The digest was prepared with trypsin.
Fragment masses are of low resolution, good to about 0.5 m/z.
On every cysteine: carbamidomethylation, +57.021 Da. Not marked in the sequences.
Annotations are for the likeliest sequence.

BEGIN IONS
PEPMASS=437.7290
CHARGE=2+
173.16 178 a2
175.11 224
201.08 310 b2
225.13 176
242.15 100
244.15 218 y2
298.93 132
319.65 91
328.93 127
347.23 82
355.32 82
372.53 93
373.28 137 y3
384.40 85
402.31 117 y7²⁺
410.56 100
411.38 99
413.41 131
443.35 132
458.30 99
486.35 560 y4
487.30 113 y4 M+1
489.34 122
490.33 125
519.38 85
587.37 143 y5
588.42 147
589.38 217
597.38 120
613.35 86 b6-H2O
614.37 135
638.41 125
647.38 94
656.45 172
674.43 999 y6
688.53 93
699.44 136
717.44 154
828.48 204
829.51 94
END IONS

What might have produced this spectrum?
AESTLEPK
ID confidence: 0.99

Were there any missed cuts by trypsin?
No.

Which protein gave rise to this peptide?
Protein transport protein Sec16A (Sec16a, E9QAT4, Mus musculus), residues 2277 to 2284.

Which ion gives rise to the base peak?
You are looking at y6 at m/z 674.43, which corresponds to the last 6 residues (STLEPK), charge 1+.